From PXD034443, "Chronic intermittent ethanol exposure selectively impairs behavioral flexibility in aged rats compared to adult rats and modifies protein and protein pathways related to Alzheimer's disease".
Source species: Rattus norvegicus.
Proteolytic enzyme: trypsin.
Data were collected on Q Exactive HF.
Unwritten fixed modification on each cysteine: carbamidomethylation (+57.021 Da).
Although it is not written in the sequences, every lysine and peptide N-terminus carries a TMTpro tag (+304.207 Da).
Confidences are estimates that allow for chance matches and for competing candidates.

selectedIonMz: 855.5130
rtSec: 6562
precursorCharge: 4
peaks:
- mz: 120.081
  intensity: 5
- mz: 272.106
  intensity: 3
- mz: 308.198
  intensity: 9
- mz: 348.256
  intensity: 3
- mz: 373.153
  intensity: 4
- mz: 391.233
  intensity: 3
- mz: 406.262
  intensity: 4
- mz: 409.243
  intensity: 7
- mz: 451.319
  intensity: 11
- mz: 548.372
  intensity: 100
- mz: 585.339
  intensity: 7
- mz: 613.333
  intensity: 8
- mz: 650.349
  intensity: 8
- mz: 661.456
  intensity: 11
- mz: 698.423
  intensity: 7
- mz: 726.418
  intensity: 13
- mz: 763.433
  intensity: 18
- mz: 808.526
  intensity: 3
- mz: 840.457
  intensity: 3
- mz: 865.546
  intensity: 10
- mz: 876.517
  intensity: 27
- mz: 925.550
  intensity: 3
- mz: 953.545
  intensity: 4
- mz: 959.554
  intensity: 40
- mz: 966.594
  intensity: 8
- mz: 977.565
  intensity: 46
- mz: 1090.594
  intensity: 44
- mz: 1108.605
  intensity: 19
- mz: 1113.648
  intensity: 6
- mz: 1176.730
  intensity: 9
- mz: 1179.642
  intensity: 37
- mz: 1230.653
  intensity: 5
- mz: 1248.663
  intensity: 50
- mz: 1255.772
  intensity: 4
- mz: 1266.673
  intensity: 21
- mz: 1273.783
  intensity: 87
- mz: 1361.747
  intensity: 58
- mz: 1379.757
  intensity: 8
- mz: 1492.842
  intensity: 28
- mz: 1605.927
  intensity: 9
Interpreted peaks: imm F 120.08, LPP internal 308.20, b1 406.26, PPLT internal 409.24, y1 451.32, y2 548.37, PPLTGF internal 613.33, b3 650.35, y3 661.46, b4 763.43, y4 808.53, y5 865.55, b5 876.52, b6-H2O 959.55, y6 966.59, b6 977.57, b7-H2O 1090.59, b7 1108.61, y8 1176.73, b8 1179.64, b9-H2O 1248.66, y9-H2O 1255.77, b9 1266.67, y9 1273.78, b10-H2O 1361.75, b10 1379.76, b11 1492.84, b12 1605.93
Matches:
1. TPM[Oxidation]ILTMASIILLSLGGLPPLTGFLPK: confident, 99%
Precursor mass error: -0.4 ppm
Cleavages seen: 19 of 26
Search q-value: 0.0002
Observed mass: 3418.023 Da
Order not shown by the fragments: P2-M3, L13-L18, P20-L21